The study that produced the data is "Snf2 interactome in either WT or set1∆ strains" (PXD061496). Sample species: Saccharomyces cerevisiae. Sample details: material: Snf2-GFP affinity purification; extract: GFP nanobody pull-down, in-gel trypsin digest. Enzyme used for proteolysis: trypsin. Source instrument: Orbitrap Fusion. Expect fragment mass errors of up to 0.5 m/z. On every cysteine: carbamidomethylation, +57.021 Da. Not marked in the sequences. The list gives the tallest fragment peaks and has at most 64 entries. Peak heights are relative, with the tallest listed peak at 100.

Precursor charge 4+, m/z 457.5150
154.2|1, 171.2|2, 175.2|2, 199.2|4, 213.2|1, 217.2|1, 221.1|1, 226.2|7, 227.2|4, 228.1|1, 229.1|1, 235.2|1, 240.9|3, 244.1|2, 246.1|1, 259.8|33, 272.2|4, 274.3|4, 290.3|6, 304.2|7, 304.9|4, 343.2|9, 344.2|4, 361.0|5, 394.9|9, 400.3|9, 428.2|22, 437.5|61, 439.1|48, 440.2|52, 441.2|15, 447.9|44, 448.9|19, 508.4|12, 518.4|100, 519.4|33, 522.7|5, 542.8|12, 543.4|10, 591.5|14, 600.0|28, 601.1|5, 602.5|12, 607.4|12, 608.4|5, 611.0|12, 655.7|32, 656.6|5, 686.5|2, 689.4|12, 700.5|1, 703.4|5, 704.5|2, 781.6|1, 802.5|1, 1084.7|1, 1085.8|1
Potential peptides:
* SHVALVINHLPQPFVR, 99%
Formula: C85H135N25O20; Calculated monoisotopic mass: 1826.0315 Da; Error: -0.3 ppm; Share of listed intensity explained: 50%; Bonds covered: 7 of 15; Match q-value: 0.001; Residues the ladder does not order: S1-L5, N8-L10, P13-F14, V15-R16
Peaks accounted for:
mz,ion
274.3,y2
518.4,y4
259.8,y4++
611.0,y10++
508.4,b5
607.4,b6
304.2,b6++
361.0,b7++
1084.7,b10
542.8,b10++
591.5,b11++
655.7,b12++
437.5,b12+++
394.9,b11+++ or b4
519.4,y4 M+1
608.4,b6 M+1